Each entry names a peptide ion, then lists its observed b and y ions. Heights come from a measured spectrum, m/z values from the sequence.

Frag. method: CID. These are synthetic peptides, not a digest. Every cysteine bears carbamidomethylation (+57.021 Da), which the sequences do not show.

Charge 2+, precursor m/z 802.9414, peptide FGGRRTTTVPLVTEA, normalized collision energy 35
pic 320.145 / 2 y3
pic 418.220 / 4 b4
pic 419.214 / 2 y4
pic 439.236 / 2 b8²⁺
pic 488.770 / 4 b9²⁺
pic 532.298 / 5 y5
pic 537.296 / 4 b10²⁺
pic 574.321 / 4 b5
pic 594.335 / 26 y11²⁺
pic 629.350 / 38 y6
pic 643.372 / 22 b12²⁺
pic 672.386 / 7 y12²⁺
pic 693.896 / 11 b13²⁺
pic 700.896 / 3 y13²⁺
pic 728.419 / 5 y7
pic 729.407 / 4 y14²⁺
pic 758.418 / 100 b14²⁺
pic 776.416 / 2 b7
pic 976.532 / 12 b9
pic 1186.669 / 1 b11
pic 1187.663 / 5 y11
pic 1285.738 / 1 b12

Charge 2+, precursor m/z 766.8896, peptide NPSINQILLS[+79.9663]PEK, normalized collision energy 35
pic 276.155 / 10 y2
pic 299.135 / 4 b3
pic 373.208 / 49 y3
pic 383.691 / 2 y6²⁺
pic 412.219 / 8 b4
pic 504.262 / 8 y8²⁺
pic 526.262 / 8 b5
pic 540.207 / 68 y4
pic 561.284 / 9 y9²⁺
pic 617.826 / 33 y10²⁺
pic 653.291 / 51 y5
pic 654.321 / 41 b6
pic 661.342 / 54 y11²⁺
pic 709.868 / 100 y12²⁺
pic 766.375 / 2 y6
pic 879.459 / 20 y7
pic 880.489 / 19 b8
pic 993.573 / 24 b9
pic 1007.517 / 5 y8
pic 1121.560 / 52 y9
pic 1234.644 / 19 y10
pic 1257.624 / 2 b11
pic 1321.676 / 8 y11
pic 1386.667 / 4 b12

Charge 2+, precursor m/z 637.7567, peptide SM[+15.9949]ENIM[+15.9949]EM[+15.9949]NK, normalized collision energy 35
pic 235.075 / 30 b2
pic 261.156 / 12 y2
pic 364.117 / 21 b3
pic 408.191 / 24 y3
pic 456.202 / 2 y7²⁺
pic 478.160 / 16 b4
pic 520.723 / 6 y8²⁺
pic 537.234 / 58 y4
pic 591.244 / 60 b5
pic 594.241 / 12 y9²⁺
pic 684.269 / 100 y5
pic 738.280 / 29 b6
pic 797.353 / 28 y6
pic 867.322 / 13 b7
pic 911.396 / 55 y7
pic 1014.358 / 10 b8
pic 1040.439 / 89 y8
pic 1128.401 / 10 b9

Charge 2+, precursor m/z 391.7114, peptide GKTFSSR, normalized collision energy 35
pic 175.119 / 5 y1
pic 186.124 / 51 b2
pic 262.151 / 3 y2
pic 287.171 / 7 b3
pic 349.183 / 12 y3
pic 363.201 / 7 y6²⁺
pic 434.240 / 3 b4
pic 496.251 / 38 y4
pic 597.299 / 100 y5

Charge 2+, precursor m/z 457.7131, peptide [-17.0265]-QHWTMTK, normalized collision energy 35
pic 147.113 / 13 y1
pic 248.160 / 12 y2
pic 249.098 / 80 b2
pic 268.616 / 2 b4²⁺
pic 334.136 / 1 b5²⁺
pic 379.201 / 24 y3
pic 384.660 / 3 b6²⁺
pic 402.197 / 4 y6²⁺
pic 435.178 / 61 b3
pic 480.249 / 66 y4
pic 536.225 / 16 b4
pic 666.328 / 100 y5
pic 667.266 / 36 b5
pic 768.313 / 13 b6